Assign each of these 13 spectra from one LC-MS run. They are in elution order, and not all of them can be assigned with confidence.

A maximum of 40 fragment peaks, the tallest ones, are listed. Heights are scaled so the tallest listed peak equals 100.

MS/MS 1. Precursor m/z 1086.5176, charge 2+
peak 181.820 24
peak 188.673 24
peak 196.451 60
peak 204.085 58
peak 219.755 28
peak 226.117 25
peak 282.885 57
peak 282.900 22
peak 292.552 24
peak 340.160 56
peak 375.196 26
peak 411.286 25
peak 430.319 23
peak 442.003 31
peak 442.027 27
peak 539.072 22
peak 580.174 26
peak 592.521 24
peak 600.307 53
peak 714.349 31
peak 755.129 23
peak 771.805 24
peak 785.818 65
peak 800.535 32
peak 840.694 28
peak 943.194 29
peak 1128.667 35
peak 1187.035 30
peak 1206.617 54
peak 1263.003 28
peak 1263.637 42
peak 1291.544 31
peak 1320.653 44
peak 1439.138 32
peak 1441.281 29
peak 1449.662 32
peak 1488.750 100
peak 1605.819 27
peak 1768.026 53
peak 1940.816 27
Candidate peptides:
#1 DNNPQNPAGGPGPAAVNPGAAER isolated at M+1 (85%)
PTMs: none
Chemical formula: C89H139N31O33
Cleavages seen: 7 of 22
Taxon: Sparus aurata
Peak annotations: 1488.750 y(17), 340.160 int(NPQ), 1206.617 y(13), 600.307 y(6), 1320.653 y(15), 1263.637 y(14), 714.349 y(7), 375.196 y(3), 226.117 int(PAG)

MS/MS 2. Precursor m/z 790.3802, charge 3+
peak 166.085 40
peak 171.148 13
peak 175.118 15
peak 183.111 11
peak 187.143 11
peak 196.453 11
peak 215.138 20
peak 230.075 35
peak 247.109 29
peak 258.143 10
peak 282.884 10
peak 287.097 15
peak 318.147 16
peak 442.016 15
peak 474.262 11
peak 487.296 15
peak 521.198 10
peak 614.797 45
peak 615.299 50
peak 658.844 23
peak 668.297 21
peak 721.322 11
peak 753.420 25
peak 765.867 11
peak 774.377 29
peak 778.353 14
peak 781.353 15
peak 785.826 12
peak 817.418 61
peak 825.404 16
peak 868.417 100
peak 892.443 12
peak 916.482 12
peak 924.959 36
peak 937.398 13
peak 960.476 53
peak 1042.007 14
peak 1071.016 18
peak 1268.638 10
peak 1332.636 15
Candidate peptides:
#1 NN(deam)GYAISTPTNEQYRGDGIAAR (75%)
#2 N(deam)NGYAISTPTNEQYRGDGIAAR (15%)
The site of the modification is ambiguous.
Taxon: Sparus aurata
Peak annotations under the best match: 868.417 y(16)++, 960.476 y(18)++, 924.959 y(17)++, 230.075 b(2), 774.377 y(14)++, 487.296 y(5), 175.118 y(1), 287.097 b(3), 1042.007 y(19)++, 765.867 y(14)-NH3++, 521.198 b(5)

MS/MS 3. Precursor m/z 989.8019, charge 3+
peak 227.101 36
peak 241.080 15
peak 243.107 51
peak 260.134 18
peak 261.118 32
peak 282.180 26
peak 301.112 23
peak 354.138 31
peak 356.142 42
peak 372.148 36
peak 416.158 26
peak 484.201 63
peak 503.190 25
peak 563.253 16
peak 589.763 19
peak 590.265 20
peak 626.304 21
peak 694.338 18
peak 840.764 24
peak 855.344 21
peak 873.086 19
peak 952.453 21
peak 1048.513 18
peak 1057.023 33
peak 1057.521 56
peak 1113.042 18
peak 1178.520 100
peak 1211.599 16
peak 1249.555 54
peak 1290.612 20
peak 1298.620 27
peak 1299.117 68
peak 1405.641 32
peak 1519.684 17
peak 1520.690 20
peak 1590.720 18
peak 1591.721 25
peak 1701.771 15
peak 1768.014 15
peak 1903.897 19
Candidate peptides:
#1 AN(deam)GQPEEQPIALQANGVAPQHEALSHEM (65%)
#2 ANGQ(deam)PEEQPIALQANGVAPQHEALSHEM (25%)
The site of the modification is ambiguous.
Taxon: Sparus aurata
Peak annotations under the best match: 1178.520 y(10), 1299.117 y(24)++ isotope, 484.201 int(QPEE), 1057.521 y(20)++ isotope, 1249.555 y(11), 243.107 int(ANG), 356.142 int(PEE), 227.101 int(PE), 372.148 b(4), 1057.023 y(20)++, 1405.641 y(13), 354.138 b(4)-H2O, 1298.620 y(24)++, 282.180 int(PIA), 416.158 y(3), 503.190 y(4), 1591.721 y(15) isotope, 301.112 int(N(deam)GQ), 855.344 b(8), 1520.690 y(14) isotope, 590.265 y(10)++ isotope, 589.763 y(10)++, 1048.513 y(20)-NH3++, 694.338 int(PEEQPI), 1590.720 y(15), 1519.684 y(14), 563.253 int(PQHEA), 1701.771 y(16)-NH3

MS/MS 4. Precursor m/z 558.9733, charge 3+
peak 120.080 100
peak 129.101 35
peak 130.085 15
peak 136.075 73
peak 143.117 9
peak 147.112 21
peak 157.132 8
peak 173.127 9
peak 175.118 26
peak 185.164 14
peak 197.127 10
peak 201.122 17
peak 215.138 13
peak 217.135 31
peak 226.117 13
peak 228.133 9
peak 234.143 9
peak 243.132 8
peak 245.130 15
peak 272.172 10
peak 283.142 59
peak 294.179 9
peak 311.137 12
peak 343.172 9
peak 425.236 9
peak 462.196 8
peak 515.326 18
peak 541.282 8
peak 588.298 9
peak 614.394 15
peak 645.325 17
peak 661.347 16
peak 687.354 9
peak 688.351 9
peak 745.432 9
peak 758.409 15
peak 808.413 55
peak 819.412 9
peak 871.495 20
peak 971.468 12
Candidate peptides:
#1 RALMQSPQM(ox)VAAVVR isolated at M+2 (40%)
#2 RALM(ox)QSPQMVAAVVR isolated at M+2 (20%)
#3 RALMQSP(ox)QMVAAVVR isolated at M+2 (10%)
The site of the modification is ambiguous.
Peak annotations under the best match: 175.118 y(1), 515.326 y(5), 614.394 y(6), 688.351 b(6) isotope, 687.354 b(6)

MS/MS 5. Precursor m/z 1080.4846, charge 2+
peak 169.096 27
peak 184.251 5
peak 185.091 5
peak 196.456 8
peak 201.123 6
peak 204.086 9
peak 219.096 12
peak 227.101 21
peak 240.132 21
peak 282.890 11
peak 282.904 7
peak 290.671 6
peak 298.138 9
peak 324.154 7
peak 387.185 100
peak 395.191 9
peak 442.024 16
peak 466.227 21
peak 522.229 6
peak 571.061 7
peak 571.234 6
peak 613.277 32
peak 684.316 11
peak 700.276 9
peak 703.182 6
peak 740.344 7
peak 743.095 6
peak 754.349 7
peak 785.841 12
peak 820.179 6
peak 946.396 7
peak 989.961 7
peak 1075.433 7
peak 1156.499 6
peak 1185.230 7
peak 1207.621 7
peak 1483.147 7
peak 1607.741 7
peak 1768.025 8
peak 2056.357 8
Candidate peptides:
#1 SGLESDEEVEVTAEAPEPAAE isolated at M+1 (90%)
PTMs: none
Chemical formula: C89H139N21O41
Cleavages seen: 6 of 20
Taxon: Sparus aurata
Peak annotations: 387.185 b(4), 613.277 y(6), 169.096 int(AP), 466.227 int(PEPAA), 240.132 b(3)-H2O, 227.101 int(PE), 219.096 y(2), 684.316 y(7), 298.138 int(EAP), 700.276 b(7)-H2O, 395.191 int(APEP), 324.154 int(PEP), 946.396 b(9), 1075.433 b(10), 1156.499 b(11)-H2O, 571.234 b(6)-H2O, 201.123 int(VT)

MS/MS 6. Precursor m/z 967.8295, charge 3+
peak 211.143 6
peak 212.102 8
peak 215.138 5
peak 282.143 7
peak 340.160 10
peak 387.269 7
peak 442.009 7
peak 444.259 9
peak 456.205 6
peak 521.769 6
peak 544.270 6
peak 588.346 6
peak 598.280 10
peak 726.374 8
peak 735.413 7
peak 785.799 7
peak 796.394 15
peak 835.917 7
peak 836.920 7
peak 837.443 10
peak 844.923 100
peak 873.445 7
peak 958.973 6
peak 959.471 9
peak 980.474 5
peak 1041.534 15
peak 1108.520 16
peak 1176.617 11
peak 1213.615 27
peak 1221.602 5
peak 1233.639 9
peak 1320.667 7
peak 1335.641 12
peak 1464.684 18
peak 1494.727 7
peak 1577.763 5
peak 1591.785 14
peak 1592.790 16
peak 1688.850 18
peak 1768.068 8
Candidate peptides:
#1 ATPAFKPPSSSAAPPSSSGPIESTFDVIR (90%)
PTMs: none
Chemical formula: C129H201N33O43
Cleavages seen: 9 of 28
Taxon: Sparus aurata
Peak annotations: 844.923 y(16)++, 1213.615 b(13), 1688.850 y(16), 1592.790 y(15) isotope, 796.394 y(15)++, 1591.785 y(15), 1176.617 y(10), 837.443 y(7), 1233.639 y(11), 444.259 int(PAFK), 959.471 y(19)++, 387.269 y(3), 1320.667 y(12), 1494.727 y(14), 835.917 y(16)-H2O++, 282.143 int(PPS), 456.205 int(PPSSS), 211.143 int(PI)

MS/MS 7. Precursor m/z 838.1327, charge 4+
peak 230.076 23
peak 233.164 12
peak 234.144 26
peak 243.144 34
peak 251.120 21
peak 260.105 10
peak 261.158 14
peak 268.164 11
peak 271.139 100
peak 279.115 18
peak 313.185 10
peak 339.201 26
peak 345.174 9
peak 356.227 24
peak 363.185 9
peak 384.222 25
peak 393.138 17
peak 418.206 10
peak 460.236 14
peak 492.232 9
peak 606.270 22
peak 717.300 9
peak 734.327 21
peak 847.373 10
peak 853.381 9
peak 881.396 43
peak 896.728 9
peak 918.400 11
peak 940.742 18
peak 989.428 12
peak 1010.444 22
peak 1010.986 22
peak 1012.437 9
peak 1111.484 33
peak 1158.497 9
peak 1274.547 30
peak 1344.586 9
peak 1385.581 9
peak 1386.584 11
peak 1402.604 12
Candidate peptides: none found

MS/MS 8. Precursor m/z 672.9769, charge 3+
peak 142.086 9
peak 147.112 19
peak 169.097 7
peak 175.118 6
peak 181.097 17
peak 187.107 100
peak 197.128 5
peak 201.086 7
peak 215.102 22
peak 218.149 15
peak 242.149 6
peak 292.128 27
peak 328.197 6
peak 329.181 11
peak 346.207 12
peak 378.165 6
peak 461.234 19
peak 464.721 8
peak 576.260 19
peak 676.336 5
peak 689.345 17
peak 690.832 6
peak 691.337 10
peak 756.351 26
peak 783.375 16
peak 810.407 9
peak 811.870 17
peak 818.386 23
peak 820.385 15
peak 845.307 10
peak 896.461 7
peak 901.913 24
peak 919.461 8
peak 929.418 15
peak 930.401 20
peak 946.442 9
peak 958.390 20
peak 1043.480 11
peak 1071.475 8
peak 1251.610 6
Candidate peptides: unidentified

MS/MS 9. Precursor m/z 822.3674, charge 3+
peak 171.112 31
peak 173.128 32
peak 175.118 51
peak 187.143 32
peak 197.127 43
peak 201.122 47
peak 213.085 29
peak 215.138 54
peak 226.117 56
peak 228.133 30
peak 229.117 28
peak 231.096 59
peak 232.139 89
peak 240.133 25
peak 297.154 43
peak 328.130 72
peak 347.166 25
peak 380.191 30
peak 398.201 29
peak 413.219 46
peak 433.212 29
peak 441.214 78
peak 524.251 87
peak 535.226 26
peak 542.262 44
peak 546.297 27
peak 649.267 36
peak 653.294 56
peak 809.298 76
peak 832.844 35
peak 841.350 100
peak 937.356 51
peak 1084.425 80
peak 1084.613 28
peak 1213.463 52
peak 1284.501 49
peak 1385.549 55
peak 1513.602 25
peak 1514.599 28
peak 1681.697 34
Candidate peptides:
#1 C(pyrocam)ALITEIPAGATAEFQC(cam)NGMDGR (70%)
Peak annotations: 841.350 y(16)++, 232.139 y(2), 524.251 b(5)-H2O, 1084.425 y(9), 441.214 b(4), 809.298 y(7), 328.130 b(3), 231.096 y(4)-NH3++, 226.117 int(PAG), 653.294 b(6)-H2O, 1385.549 y(12), 215.138 int(IT), 1213.463 y(10), 175.118 y(1), 937.356 y(8), 1284.501 y(11), 413.219 a(4), 542.262 b(5), 197.127 int(IT-H2O), 297.154 int(PAGA), 649.267 y(6), 832.844 y(16)-NH3++, 1681.697 y(16), 187.143 int(IT-CO), 398.201 int(PAGAT), 1514.599 y(14) isotope, 535.226 y(5), 1513.602 y(14), 347.166 y(3)

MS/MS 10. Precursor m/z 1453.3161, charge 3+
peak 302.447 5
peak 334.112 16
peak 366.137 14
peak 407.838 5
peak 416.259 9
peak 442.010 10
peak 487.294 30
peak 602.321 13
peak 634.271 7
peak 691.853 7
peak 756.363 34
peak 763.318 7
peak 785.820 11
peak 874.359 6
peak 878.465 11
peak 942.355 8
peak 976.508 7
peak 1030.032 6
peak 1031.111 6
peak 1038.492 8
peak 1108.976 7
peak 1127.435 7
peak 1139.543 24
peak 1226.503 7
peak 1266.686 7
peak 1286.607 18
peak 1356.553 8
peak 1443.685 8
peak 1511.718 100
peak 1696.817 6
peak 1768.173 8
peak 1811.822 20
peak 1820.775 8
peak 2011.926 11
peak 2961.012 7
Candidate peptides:
#1 FGMDQAYEGQVEVTGDEFNVESIDGQPGAFTC(cam)YLDAGLAR isolated at M+1 (85%)
#2 FGMDQAYEGQVEVTGDEFN(deam)VESIDGQPGAFTC(cam)YLDAGLAR (5%)
The extra dalton could be deamidation or an isotope peak.
PTMs: carbamidomethylation on C32
Chemical formula: C189H278N48O67S2
Cleavages seen: 13 of 39
Taxon: Sparus aurata
Peak annotations under the best match: 1511.718 y(14), 756.363 y(14)++, 487.294 y(5), 1139.543 y(10), 1811.822 y(17), 1286.607 y(11), 602.321 y(6), 2011.926 y(19), 878.465 y(8), 416.259 y(4), 942.355 b(8), 1038.492 y(9), 1226.503 b(11), 1127.435 b(10)

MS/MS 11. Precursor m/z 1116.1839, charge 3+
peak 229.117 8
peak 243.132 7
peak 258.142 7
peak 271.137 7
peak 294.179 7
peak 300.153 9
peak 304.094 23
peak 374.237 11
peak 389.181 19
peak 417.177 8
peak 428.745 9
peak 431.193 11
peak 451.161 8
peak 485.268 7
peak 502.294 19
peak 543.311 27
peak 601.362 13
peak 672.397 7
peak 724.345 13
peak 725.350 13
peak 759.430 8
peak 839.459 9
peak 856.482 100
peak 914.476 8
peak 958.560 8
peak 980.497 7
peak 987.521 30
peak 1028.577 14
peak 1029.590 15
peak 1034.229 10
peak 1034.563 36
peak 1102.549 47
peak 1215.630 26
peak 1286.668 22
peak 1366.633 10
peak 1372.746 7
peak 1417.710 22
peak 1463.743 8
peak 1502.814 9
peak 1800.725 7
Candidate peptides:
#1 GMDIFSGQM(ox)EGSMGNLSGIMALDMPSAVQNLK isolated at M+1 (50%)
#2 GMDIFSGQMEGSM(ox)GNLSGIMALDMPSAVQNLK isolated at M+1 (35%)
The site of the modification is ambiguous.
Taxon: Sparus aurata
Peak annotations under the best match: 856.482 y(8), 1102.549 y(10), 987.521 y(9), 1215.630 y(11), 304.094 b(3), 1417.710 y(13), 1286.668 y(12), 389.181 a(4), 502.294 y(4), 601.362 y(5), 374.237 y(3), 431.193 int(MALD), 300.153 int(ALD), 428.745 y(8)++, 839.459 y(8)-NH3, 417.177 b(4), 759.430 y(7), 229.117 int(DI), 672.397 y(6), 485.268 y(4)-NH3, 258.142 int(LSG)

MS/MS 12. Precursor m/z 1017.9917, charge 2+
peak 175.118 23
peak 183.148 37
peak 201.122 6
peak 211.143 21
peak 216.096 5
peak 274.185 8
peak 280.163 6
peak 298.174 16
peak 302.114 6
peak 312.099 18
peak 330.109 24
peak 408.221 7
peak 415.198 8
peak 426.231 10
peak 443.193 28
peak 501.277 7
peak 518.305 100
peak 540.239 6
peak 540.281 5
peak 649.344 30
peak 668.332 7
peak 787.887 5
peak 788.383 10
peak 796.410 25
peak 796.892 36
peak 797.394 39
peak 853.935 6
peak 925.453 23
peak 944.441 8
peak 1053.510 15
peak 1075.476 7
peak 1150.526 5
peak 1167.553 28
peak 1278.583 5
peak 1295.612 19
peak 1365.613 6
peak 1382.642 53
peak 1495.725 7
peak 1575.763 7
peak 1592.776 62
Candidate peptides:
#1 C(pyrocam)SVLPLSQNQEFMPFVR (70%)
Peak annotations: 518.305 y(4), 1592.776 y(13), 1382.642 y(11), 797.394 y(13)++ isotope, 183.148 int(LP-CO), 796.892 y(13)++, 649.344 y(5), 1167.553 y(9), 443.193 b(4), 796.410 y(6), 330.109 b(3), 175.118 y(1), 925.453 y(7), 211.143 int(LP), 1295.612 y(10), 312.099 b(3)-H2O, 298.174 int(PLS), 1053.510 y(8), 788.383 y(13)-NH3++, 426.231 int(PLSQ), 415.198 a(4), 274.185 y(2), 1495.725 y(12), 668.332 int(PLSQNQ), 1575.763 y(13)-NH3, 501.277 y(4)-NH3, 280.163 int(PLS-H2O), 302.114 a(3), 201.122 int(LS), 540.239 b(5), 1365.613 y(11)-NH3, 787.887 y(13)-H2O++, 216.096 int(SQ), 1150.526 y(9)-NH3, 1278.583 y(10)-NH3

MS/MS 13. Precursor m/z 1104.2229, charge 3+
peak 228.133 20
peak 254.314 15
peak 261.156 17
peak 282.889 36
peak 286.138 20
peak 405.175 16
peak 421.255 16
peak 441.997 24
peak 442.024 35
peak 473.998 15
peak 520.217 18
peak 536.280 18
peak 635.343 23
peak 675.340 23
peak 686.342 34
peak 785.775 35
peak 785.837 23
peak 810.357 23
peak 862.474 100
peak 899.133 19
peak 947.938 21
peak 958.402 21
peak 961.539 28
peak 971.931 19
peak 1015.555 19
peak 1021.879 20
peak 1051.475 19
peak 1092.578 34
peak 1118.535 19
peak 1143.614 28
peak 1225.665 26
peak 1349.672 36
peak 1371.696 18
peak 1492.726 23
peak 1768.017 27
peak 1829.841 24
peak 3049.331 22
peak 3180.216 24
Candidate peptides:
#1 FSSVSFPALGTGQGGVNPSAVADAMVGAVVDFVR isolated at M+1 (55%)
Peak annotations: 862.474 y(8), 1349.672 y(13), 1092.578 y(10), 961.539 y(9), 635.343 y(5), 1492.726 b(16), 675.340 y(13)++, 286.138 int(VAD), 228.133 int(VGA), 536.280 y(4), 421.255 y(3)

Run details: Organism(s): Sparus aurata. The sample: material: skin mucus; treatment: hypoxia. Proteolysis was carried out with trypsin. Acquisition was done on Q Exactive.